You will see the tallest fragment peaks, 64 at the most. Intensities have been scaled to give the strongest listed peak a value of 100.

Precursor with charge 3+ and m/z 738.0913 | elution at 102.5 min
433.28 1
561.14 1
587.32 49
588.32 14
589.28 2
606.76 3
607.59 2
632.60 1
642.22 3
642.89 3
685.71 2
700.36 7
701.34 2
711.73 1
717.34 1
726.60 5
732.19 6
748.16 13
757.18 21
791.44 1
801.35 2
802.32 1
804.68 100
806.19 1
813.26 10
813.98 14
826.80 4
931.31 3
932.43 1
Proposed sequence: (tmt)-DITAEATPALAQTLPGGK(tmt) 90%
Chemical formula: C92[13C]8H168N22[15N]2O31
Calculated mass: 2211.2516 Da
Mass error: +0.2 ppm
Backbone bonds with an ion: 5 of 17
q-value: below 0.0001
Precursor neutral mass: 2211.252 Da
Order taken from the database: D1-T7, P8-L10, Q12-T13, P15-K18
Assigned peaks:
433.28 1 none
561.14 1 none
587.32 49 y4+
588.32 14 y4+ isotope
589.28 2 none
606.76 3 b10++
607.59 2 none
632.60 1 none
642.22 3 b11++
642.89 3 none
685.71 2 none
700.36 7 y5+
701.34 2 y5+ isotope
711.73 1 none
717.34 1 none
726.60 5 none
732.19 6 parent-H2O+++
748.16 13 none
757.18 21 b13++
791.44 1 none
801.35 2 none
802.32 1 none
804.68 100 b14-H2O++
806.19 1 none
813.26 10 b14++
813.98 14 none
826.80 4 none
931.31 3 b7+
932.43 1 b7+ isotope

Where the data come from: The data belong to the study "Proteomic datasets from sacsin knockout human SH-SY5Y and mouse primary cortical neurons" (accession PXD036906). The sample derives from Mus musculus. The protease here was trypsin. The experiment used CID for fragmentation. Expect fragment mass errors of up to 0.5 m/z.